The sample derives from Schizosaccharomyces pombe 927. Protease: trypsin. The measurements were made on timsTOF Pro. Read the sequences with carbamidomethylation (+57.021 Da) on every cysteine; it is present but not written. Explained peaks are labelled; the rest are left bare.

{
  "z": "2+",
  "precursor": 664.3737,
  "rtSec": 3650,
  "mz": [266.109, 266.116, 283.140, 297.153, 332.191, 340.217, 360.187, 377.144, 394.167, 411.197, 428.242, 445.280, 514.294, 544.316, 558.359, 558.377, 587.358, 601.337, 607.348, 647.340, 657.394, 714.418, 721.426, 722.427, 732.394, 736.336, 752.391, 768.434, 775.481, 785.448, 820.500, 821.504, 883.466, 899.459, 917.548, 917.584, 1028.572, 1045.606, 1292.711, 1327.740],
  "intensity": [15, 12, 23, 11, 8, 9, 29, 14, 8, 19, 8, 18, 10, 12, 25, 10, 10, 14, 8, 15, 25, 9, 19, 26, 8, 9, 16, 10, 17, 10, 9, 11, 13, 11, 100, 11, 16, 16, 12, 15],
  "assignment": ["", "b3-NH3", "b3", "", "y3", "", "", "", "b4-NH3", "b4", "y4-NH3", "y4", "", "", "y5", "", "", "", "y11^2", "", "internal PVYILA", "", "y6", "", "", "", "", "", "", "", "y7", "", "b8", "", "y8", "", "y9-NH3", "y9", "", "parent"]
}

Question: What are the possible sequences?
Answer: NPAQPVYILANK
Confidence: 0.99

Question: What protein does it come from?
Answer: Probable Dol-P-Man:Man(7)GlcNAc(2)-PP-Dol alpha-1,6-mannosyltransferase (alg12, Q9USD4), residues 470 to 481.